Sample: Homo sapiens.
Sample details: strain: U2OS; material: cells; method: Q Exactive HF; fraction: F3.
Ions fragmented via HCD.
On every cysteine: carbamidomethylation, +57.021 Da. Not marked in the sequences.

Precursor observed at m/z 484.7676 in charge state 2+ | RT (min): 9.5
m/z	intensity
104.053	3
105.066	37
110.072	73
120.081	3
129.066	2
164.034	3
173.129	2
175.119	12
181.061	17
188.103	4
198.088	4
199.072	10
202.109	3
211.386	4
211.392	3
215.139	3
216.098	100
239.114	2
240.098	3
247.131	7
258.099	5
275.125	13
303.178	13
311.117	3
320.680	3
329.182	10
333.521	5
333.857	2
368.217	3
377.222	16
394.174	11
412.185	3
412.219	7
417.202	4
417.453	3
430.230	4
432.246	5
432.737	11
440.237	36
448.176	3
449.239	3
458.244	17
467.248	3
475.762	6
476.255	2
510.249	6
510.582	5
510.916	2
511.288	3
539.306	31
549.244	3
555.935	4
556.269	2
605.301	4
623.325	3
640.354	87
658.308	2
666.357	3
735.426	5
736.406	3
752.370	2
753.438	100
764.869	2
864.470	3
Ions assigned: y1 +R at 175.119, y2 +Q at 303.178, y3 +H at 440.237, y4 +V at 539.306, y5 +T at 640.354, y5(2+) at 320.680, y6 +L at 753.438, y6(2+) at 377.222, b2 +SQ at 216.098, b3 +L at 329.182, b4 +T at 430.230, b6 +VH at 666.357, y5-17 at 623.325, y6-18 at 735.426, y6-17 at 736.406, y6-18(2+) at 368.217, y7-17 at 864.470, y7-18(2+) at 432.246, y7-17(2+) at 432.737, b2-18 at 198.088, b2-17 at 199.072, b4-18 at 412.219, b5-18 at 511.288, a2 at 188.103, parent-18(2+) at 475.762, parent-17(2+) at 476.255, internal-LT at 215.139, imm(H) at 110.072
What it could be: {"SQLTVHQR": "confident"}
Formula: C40H69N15O13
Explained intensity: 74%
Bond coverage: 6 of 7
Stretches of unproven order: S1-Q2